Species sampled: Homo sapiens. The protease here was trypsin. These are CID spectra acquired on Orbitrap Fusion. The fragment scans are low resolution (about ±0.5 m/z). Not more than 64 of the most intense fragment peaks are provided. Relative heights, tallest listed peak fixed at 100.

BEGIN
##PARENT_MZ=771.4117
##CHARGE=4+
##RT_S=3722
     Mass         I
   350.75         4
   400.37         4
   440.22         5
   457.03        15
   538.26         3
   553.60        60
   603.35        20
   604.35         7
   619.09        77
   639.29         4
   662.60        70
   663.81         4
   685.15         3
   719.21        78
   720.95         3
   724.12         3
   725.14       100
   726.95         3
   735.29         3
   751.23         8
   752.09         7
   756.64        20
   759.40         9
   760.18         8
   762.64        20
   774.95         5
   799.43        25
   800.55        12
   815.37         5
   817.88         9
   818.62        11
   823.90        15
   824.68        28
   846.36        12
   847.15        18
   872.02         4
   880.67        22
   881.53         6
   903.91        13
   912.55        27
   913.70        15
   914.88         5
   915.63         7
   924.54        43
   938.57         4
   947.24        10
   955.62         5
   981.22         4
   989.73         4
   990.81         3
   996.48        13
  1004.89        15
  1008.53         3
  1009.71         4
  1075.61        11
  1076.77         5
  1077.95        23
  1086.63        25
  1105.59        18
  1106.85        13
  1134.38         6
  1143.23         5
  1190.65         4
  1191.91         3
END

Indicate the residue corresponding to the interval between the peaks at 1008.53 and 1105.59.
Here the gap is 97.06, a match for proline (P) with its residue mass of 97.05.

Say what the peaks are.
685.15 y6 | 1008.53 y9 +PII | 1105.59 y10 +P | 553.60 y10^2 | 619.09 y11^2 +M | 662.60 y12^2 +S | 719.21 y13^2 +L | 817.88 y15^2 +VV | 846.36 y16^2 +G | 903.91 y17^2 +N | 947.24 y18^2 +S | 1004.89 y19^2 +D | 440.22 b2 +[TMT6plex]-PL | 603.35 b3 +Y | 799.43 b5 +PV | 912.55 b6 +I | 1075.61 b7 +Y | 1190.65 b8 +D | 725.14 b11^2 +SNG | 823.90 b13^2 +VV | 880.67 b14^2 +L | 989.73 b16^2 +SM | 759.40 y14-H2O^2 | 604.35 b3 isotope | 800.55 b5 isotope | 913.70 b6 isotope | 1076.77 b7 isotope

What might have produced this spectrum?
1. [TMT6plex]-PLYPVIYDSNGVVLSMPPIINGDHSR (confidence 0.99)

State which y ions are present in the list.
y6, y9, y10, y11, y12, y13, y15, y16, y17, y18 and y19.

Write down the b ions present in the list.
b2, b3, b5, b6, b7, b8, b11, b13, b14 and b16.

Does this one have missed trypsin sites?
None were missed.

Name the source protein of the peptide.
Phenylalanine--tRNA ligase beta subunit (FARSB, Q9NSD9), residues 218 to 243.